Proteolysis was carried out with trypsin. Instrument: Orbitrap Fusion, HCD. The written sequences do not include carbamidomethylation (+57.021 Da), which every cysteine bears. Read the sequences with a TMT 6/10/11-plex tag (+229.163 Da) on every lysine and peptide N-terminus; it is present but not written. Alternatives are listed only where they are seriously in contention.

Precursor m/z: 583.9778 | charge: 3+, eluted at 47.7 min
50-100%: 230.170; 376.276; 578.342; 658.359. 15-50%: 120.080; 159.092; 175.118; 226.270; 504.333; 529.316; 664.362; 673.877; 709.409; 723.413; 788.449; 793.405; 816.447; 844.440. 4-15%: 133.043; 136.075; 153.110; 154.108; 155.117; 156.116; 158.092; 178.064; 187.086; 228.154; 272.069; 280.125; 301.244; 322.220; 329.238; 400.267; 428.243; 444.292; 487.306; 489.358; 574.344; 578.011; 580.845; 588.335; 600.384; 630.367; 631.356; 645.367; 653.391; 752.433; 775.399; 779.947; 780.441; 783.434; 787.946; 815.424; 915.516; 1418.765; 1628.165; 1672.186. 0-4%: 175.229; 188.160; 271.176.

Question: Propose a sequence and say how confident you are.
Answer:
1. VAEEWLECQK	firm, 99%

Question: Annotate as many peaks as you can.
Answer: 133.043 [imm(C(cam))] | 159.092 [imm(W)] | 230.170 [cleaved tag] | 301.244 [a1] | 329.238 [b1] | 376.276 [y1] | 487.306 [y2-NH3] | 504.333 [y2] | 529.316 [b3] | 630.367 [a4] | 658.359 [b4] | 664.362 [y3] | 775.399 [y4-H2O] | 793.405 [y4] | 816.447 [a5] | 844.440 [b5]

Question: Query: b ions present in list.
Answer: b1, b3, b4 and b5.

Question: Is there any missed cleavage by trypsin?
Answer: No, none.

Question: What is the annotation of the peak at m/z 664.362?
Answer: At m/z 664.362: y3, corresponding to the last 3 residues (CQK), charge 1+.

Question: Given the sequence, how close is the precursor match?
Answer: We calculate m/z 583.9797, so the error is -3.3 ppm.